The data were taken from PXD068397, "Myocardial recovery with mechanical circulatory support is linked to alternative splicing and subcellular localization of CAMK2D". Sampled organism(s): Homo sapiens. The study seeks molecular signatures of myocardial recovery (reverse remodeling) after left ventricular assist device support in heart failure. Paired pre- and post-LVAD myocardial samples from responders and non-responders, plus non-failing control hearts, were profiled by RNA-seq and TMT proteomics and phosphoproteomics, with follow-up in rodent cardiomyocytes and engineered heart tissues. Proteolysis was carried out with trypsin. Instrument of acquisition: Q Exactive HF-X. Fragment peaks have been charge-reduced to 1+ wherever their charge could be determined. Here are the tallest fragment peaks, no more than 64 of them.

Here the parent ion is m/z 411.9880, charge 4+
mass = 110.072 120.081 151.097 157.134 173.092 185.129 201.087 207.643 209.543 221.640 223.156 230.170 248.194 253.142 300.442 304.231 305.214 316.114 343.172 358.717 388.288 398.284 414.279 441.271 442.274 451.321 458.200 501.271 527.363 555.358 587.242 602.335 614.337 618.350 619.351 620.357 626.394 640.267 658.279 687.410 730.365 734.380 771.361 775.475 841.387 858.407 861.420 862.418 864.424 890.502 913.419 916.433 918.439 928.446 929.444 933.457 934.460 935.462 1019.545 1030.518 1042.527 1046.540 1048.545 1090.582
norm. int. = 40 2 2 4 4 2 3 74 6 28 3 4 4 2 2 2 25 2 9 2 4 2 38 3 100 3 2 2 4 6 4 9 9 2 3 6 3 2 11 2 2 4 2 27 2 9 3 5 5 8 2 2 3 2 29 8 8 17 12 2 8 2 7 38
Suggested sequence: [TMTpro]-HIAEDAD[Dehydrated]RK[TMTpro] (prob. 0.85)
Molecular formula: C59[13C]14H119N17[15N]4O21; Theoretical neutral mass: 1643.9240 Da; Matched intensity: 56%; Bond coverage: 6 of 8; Protein match: Tropomyosin alpha-1 chain (TPM1, P09493); Location: 153-161; Organism: Homo sapiens; Precursor neutral mass: 1643.923 Da; Stretches of unproven order: A6-R8
Peak assignments:
b1+	442.274
imm. H	110.072
y7+	1090.582
a1+	414.279
b1++	221.640
y4+	775.475
tag ion	305.214
y6+	1019.545
y8++	602.335
y5+	890.502
b2+	555.358
a2+	527.363
int. AE-CO	173.092
int. IA-CO	157.134
int. AE	201.087
y1+	451.321
b3+	626.394
int. IA	185.129
y3-NH3+	687.410
int. AED	316.114
y6-H2O++	501.271